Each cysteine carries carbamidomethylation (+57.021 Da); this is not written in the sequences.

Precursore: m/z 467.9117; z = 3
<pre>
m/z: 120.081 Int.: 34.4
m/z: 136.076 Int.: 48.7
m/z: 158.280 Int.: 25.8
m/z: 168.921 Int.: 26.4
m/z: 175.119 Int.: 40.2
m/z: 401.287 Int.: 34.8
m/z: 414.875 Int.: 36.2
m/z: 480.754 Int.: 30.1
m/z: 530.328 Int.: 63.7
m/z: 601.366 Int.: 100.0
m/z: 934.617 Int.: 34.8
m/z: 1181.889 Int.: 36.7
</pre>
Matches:
1. EVQDETVAEIIR	0.90
Calculated monoisotopic mass: 1400.7147 Da
Precursor error: -1.0 ppm
Matched intensity: 47%
Bond coverage: 4 of 11
Protein's organism: Flavobacterium johnsoniae
Measured neutral mass: 1400.713 Da
Labelled peaks:
| m/z | ion |
|---|---|
| 175.119 | y1 |
| 401.287 | y3 |
| 530.328 | y4 |
| 601.366 | y5 |

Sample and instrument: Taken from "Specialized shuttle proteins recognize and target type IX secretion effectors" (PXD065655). Organism of origin: Flavobacterium johnsoniae. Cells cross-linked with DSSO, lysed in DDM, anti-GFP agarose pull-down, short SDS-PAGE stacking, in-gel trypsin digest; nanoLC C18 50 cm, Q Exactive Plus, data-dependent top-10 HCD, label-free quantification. Sample conditions: strain: CJ1827 (streptomycin-resistant derivative of ATCC 17061); material: cell lysate; medium: Casitone Yeast Extract (CYE); extract: anti-GFP co-immunoprecipitation after DSSO cross-linking. Digestion was done with trypsin. Data were collected on Q Exactive Plus. Fragments with a clear isotope pattern were recalculated as singly charged ions.